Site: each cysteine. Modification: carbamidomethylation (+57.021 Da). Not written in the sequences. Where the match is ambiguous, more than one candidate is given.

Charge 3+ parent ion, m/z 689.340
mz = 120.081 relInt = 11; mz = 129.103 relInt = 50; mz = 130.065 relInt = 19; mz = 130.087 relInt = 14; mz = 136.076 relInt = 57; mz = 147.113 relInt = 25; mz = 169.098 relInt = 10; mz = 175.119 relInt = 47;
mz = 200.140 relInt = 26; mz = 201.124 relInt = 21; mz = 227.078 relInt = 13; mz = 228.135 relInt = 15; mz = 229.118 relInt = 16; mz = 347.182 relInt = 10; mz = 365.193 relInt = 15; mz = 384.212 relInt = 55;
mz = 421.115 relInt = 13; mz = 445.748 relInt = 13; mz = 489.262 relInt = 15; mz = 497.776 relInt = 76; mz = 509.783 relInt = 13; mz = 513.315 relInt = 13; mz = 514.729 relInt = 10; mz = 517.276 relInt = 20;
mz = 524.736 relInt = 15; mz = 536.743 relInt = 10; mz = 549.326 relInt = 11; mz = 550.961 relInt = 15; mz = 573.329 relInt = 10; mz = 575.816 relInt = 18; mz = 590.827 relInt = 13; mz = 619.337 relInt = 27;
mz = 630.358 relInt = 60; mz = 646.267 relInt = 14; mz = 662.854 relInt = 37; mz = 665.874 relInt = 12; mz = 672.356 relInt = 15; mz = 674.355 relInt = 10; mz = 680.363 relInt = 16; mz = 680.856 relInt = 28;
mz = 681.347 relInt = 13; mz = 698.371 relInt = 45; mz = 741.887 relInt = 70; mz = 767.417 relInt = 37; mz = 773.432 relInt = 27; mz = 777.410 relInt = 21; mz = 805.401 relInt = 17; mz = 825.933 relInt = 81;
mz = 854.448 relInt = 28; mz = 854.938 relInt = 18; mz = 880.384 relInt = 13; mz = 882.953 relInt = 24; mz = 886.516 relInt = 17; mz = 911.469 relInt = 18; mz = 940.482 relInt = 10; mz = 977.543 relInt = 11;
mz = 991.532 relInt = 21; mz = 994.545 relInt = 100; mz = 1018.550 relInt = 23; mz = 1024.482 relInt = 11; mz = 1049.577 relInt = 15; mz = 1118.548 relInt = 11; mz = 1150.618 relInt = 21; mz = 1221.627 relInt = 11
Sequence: (carb)-GSGGGGPASASGPAASESRPLPR (0.99)
Chemical formula: C83H136N30O32
Monoisotopic mass: 2064.9937 Da
Matched intensity: 39%
Bond coverage: 11 of 22
From protein: TAF6-like RNA polymerase II p300/CBP-associated factor-associated factor 65 kDa subunit 6L (TAF6L, Q9Y6J9)
Precursor neutral mass: 2064.998 Da
Identified fragments:
994.545: y9-18
825.933: y17^2
497.776: y9-18^2
741.887: y15^2
175.119: y1
698.371: y14^2
662.854: y13^2
854.448: y18^2
619.337: y12^2
882.953: y19^2
777.410: y16^2
911.469: y20^2
590.827: y11^2
227.078: b3-18
Apparently also in the isolation window: VETYLNENLRK/2 at m/z 689.87, with y1 147.113, b2 229.118, y6 773.432, y7 886.516, y8 1049.577, y9 1150.618

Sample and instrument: Species sampled: Homo sapiens. Conditions of this sample: run type: fraction series; strain: HEK293; material: cells; dose: 250 µg peptide; fraction: 05. For digestion, trypsin was used. The technique used to fragment the peptides was HCD.